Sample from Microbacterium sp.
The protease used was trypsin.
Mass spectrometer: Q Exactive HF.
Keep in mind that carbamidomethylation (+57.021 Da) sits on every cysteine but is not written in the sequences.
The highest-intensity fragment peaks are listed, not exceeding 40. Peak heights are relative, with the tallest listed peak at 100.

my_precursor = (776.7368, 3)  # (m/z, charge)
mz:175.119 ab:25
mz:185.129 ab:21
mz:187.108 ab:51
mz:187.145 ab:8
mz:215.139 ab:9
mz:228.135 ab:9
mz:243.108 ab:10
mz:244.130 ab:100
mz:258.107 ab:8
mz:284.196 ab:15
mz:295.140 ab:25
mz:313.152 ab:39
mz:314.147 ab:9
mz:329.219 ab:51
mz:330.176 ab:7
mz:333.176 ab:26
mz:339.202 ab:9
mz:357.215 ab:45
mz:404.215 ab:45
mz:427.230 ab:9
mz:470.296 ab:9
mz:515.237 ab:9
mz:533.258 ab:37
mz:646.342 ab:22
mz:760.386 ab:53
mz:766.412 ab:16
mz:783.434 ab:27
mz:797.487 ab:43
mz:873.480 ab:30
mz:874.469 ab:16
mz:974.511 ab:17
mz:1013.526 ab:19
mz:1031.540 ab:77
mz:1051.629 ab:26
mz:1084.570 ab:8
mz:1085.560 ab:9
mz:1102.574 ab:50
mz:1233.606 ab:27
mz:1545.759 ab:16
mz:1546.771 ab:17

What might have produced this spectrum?
SVGIIANQPSQMAGTLNIEAGEK - 0.99

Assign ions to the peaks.
244.130 b3; 1031.540 y10; 760.386 y7; 187.108 b2; 329.219 a4; 1102.574 y11; 404.215 y4; 357.215 b4; 313.152 int QPS; 533.258 y5; 1233.606 y12; 783.434 b8; 333.176 y3; 295.140 int QPS-H2O; 646.342 y6; 185.129 int IA; 1013.526 y10-H2O; 1546.771 y15 13C; 974.511 y9; 766.412 b8-NH3; 1545.759 y15; 284.196 int GII; 243.108 int NQ; 470.296 b5; 339.202 b4-H2O; 314.147 int ANQ; 1085.560 y11-NH3; 427.230 int IANQ; 228.135 int LN; 215.139 int TL; 258.107 int EAG; 187.145 int TL-CO; 1084.570 y11-H2O

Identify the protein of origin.
Acyl-CoA carboxylase subunit beta (PWF71_05670, A0AAJ5VDB9, Microbacterium maritypicum), residues 332 to 354; it is shared, with other genes numbering 1.

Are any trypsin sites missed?
Zero.

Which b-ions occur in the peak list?
b2, b3, b4, b5 and b8.

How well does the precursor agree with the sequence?
+4.1 ppm, based on a calculated m/z of 776.7336.